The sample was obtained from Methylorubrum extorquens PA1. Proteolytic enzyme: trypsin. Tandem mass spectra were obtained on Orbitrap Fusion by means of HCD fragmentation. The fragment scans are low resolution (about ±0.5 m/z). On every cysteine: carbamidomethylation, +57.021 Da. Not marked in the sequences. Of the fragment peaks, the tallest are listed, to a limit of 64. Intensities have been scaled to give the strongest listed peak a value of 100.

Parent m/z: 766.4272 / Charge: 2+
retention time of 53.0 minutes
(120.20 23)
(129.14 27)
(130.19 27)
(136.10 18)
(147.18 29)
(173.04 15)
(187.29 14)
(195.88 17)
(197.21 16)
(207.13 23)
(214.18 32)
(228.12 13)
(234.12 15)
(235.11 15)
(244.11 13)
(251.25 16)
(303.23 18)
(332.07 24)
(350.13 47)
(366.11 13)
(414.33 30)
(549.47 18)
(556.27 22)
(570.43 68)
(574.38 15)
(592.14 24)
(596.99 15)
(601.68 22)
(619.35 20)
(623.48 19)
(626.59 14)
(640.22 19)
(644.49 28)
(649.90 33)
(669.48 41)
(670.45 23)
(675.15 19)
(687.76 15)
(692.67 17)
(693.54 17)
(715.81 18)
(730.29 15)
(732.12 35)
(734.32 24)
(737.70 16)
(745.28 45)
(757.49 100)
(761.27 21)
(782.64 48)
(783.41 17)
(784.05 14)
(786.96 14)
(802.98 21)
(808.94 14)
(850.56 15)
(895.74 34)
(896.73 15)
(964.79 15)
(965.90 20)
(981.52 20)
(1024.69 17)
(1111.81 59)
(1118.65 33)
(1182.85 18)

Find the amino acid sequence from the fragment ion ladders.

A neutral mass of 1530.840 Da follows from the precursor at m/z 766.4272 with charge 2+.

y series (read from the C-terminus; start 19.018, water plus a proton):
y1 147.18: +128.16 = K/Q
y 414.33: +267.15 = a stretch of undetermined residues
y 570.43: +156.10 = R
y 669.48: +99.05 = V
y 782.64: +113.16 = L/I
y 895.74: +113.10 = L/I
y 1024.69: +128.95 = E
y 1111.81: +87.12 = S
y 1182.85: +71.04 = A
Final y -> MH+: 349.00 = a gap (could be W + Y, in either order)

b series, N-terminal residue first, counted from a proton (1.007):
b2 235.11: +234.10 = a gap (could be A + Y, or F + S, or H + P, or M(+15.99) + S, in either order)
b3 350.13: +115.02 = D
b 1118.65: +768.52 = a stretch of undetermined residues

These steps get as far as <gap 234.10>DASELLVR<gap 267.15>(K/Q), leaving the gaps open. Mass does not tell L from I, so L stands for either.

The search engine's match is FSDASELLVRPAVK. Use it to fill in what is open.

Gap 234.10 -> FS (234.100)
Gap 267.15 -> PAV (267.158)
Calculated mass 1530.841 Da; observed 1530.840 Da.

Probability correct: 99%
Marked peaks: 147.18: y1, 414.33: y4, 570.43: y5, 669.48: y6, 782.64: y7, 895.74: y8, 1024.69: y9, 1111.81: y10, 1182.85: y11, 592.14: y11²⁺, 235.11: b2, 350.13: b3, 1118.65: b10, 129.14: y1-H2O, 619.35: b6-H2O, 207.13: a2, 757.49: prec-H2O²⁺, 670.45: y6 13C, 896.73: y8 13C